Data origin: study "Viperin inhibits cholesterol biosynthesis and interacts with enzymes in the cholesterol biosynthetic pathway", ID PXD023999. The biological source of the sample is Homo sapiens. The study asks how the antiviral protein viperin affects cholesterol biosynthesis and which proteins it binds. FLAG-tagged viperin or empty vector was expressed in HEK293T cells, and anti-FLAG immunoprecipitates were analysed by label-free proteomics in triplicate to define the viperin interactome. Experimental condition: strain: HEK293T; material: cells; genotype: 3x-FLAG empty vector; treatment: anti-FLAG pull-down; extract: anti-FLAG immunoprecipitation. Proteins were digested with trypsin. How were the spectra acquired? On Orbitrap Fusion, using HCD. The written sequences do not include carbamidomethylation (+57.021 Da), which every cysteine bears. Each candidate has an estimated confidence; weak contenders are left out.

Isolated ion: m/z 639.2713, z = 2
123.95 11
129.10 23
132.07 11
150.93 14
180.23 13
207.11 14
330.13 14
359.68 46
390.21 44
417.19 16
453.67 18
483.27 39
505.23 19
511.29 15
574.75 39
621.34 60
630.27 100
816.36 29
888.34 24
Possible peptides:
- EGEEDGRDQSR, probability 99%
Modifications: none | Formula: C47H76N18O24 | Precursor error: +0.0 ppm | Backbone bonds with an ion: 5 of 10 | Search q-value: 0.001 | Protein match: Metastasis-associated protein MTA1 (MTA1, Q13330) | Protein positions: 183-193 | Organism: Homo sapiens
Fragment assignments: 630.27 is p-H2O++; 359.68 is y6++; 390.21 is y3; 574.75 is y10++; 816.36 is y7-NH3; 888.34 is b8; 505.23 is y4; 417.19 is y7++